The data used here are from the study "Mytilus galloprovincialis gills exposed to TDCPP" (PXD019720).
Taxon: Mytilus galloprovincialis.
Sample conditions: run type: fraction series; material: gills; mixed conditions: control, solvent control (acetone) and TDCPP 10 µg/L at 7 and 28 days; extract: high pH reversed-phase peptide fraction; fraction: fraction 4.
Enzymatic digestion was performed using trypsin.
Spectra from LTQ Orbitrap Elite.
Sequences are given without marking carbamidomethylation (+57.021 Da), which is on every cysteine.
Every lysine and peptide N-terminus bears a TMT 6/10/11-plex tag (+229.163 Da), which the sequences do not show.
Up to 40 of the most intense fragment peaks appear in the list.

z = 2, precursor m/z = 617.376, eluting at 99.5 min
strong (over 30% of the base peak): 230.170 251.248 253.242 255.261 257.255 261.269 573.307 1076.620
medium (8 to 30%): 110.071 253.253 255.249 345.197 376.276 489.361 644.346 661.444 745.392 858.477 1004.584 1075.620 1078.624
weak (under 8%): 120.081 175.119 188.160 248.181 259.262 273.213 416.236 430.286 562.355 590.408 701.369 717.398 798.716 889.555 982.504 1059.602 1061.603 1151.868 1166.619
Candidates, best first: {"DLDATIK": "95%"}
Modified residues: only the fixed ones; Monoisotopic mass: 1232.7382 Da; Intensity explained: 27%; Cleavages seen: 5 of 6; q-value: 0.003; Precursor neutral mass: 1232.737 Da
Explained peaks: 230.170 [intact tag]; 573.307 [b3]; 376.276 [y1]; 745.392 [b5]; 345.197 [b1]; 661.444 [y4]; 858.477 [b6]; 489.361 [y2]; 644.346 [b4]; 590.408 [y3]; 430.286 [a2]; 717.398 [a5]; 889.555 [y6]